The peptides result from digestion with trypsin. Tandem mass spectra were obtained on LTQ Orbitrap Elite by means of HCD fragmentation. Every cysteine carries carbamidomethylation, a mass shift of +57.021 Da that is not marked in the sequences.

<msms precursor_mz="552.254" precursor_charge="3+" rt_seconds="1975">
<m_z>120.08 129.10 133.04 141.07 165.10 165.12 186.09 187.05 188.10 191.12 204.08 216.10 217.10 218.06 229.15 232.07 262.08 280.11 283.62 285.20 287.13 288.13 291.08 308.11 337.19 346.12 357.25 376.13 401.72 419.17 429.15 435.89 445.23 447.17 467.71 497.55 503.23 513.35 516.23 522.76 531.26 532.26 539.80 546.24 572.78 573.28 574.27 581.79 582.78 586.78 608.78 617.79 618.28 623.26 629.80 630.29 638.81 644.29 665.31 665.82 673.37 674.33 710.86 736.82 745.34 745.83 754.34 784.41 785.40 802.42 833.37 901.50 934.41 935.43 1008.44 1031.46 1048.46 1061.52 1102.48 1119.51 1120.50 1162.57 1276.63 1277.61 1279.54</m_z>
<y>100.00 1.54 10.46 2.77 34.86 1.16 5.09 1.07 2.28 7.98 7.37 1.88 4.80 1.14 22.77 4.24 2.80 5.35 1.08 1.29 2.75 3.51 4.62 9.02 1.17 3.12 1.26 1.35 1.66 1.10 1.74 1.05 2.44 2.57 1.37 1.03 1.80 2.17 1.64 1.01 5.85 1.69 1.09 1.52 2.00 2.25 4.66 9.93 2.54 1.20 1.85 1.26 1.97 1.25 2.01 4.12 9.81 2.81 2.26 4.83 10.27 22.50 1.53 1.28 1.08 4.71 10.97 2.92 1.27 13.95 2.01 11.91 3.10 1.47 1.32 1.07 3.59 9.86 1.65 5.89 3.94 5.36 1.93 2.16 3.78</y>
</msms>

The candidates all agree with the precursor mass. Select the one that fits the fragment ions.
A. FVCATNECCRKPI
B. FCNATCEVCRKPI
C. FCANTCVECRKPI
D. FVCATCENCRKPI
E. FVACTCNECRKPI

C - FCANTCVECRKPI.

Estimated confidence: 99%
What each peak is: immonium F at 120.08, immonium C(cam) at 133.04, internal-AN at 186.09, internal-NT-CO at 188.10, internal-CA-CO at 204.08, internal-NT at 216.10, y2 at 229.15, internal-CA at 232.07, internal-TC at 262.08, a2 at 280.11, internal-RK at 285.20, internal-ANT at 287.13, b2 at 308.11, y5²⁺ at 337.19, internal-CAN at 346.12, y3 at 357.25, internal-NTC at 376.13, y6²⁺ at 401.72, internal-CRK at 445.23, internal-CANT at 447.17, y12³⁺ at 503.23, y4 at 513.35, y8-NH3²⁺ at 522.76, y8²⁺ at 531.26, y9-H2O²⁺ at 572.78, y9-NH3²⁺ at 573.28, internal-ECRK at 574.27, y9²⁺ at 581.79, y10-H2O²⁺ at 629.80, y10-NH3²⁺ at 630.29, y10²⁺ at 638.81, y11-H2O²⁺ at 665.31, y11-NH3²⁺ at 665.82, y5 at 673.37, y11²⁺ at 674.33, y12-H2O²⁺ at 745.34, y12-NH3²⁺ at 745.83, y12²⁺ at 754.34, y6-H2O at 784.41, y6-NH3 at 785.40, y6 at 802.42, y7 at 901.50, y8 at 1061.52, y9 at 1162.57, y10 at 1276.63